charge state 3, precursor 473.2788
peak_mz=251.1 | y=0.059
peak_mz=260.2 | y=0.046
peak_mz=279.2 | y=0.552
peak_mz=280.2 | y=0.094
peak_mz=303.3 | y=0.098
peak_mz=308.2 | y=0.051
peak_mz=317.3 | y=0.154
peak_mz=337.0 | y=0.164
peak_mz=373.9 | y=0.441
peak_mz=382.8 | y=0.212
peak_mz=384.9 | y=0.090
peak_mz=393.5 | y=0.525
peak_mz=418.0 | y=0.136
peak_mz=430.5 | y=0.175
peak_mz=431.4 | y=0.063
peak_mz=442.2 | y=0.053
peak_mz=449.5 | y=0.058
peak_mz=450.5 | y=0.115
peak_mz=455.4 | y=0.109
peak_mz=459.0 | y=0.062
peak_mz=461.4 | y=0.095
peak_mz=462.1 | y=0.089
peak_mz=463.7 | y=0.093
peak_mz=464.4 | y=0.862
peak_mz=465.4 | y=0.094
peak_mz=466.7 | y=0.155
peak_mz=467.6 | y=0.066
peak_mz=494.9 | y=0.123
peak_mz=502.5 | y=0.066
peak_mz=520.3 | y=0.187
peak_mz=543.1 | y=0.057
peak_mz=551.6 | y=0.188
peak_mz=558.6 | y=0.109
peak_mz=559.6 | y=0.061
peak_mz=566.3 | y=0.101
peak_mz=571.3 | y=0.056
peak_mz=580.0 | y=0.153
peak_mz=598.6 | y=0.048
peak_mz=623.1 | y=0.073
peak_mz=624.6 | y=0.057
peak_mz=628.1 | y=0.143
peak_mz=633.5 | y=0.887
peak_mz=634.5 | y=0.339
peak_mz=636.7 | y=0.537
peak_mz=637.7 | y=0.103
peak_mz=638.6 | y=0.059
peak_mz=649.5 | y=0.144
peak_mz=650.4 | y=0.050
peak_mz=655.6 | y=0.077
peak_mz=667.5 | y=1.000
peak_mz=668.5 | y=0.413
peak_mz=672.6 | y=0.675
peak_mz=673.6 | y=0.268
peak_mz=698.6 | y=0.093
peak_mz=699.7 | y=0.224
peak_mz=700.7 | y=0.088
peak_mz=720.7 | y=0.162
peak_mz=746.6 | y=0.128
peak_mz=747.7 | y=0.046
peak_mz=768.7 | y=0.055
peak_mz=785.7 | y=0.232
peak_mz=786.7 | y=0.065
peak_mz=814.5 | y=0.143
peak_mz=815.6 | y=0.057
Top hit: RFESILNQLGIK
Certainty: 99%
Alternative assignments: none close
Molecular formula: C64H108N18O18 | Cleavages seen: 8 of 11 | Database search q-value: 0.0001 | Observed mass: 1416.815 Da
Assigned peaks: 633.5 -> b_5+, 672.6 -> y_6+, 636.7 -> b_11++, 393.5 -> y_7++, 373.9 -> b_6++, 634.5 -> b_5+ iso1, 673.6 -> y_6+ iso1, 785.7 -> y_7+, 551.6 -> b_9++, 520.3 -> b_4+, 430.5 -> y_4+, 337.0 -> y_6++, 317.3 -> y_3+, 580.0 -> b_10++, 746.6 -> b_6+, 494.9 -> b_8++, 558.6 -> y_5+, 502.5 -> b_4-H2O+, 786.7 -> y_7+ iso1, 431.4 -> y_4+ iso1, 747.7 -> b_6+ iso1

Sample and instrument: The origin of the sample is Selaginella moellendorffii. Co-fractionation mass spectrometry of a native protein extract from the spike moss Selaginella moellendorffii to discover conserved protein complexes. One extract from green tissue was separated by size exclusion chromatography and by a triple-column ion exchange series, and each fraction was analysed by LC-MS/MS. The digestion used trypsin. The data come from Orbitrap Fusion Lumos. MS2 resolution: low (0.5 m/z tolerance).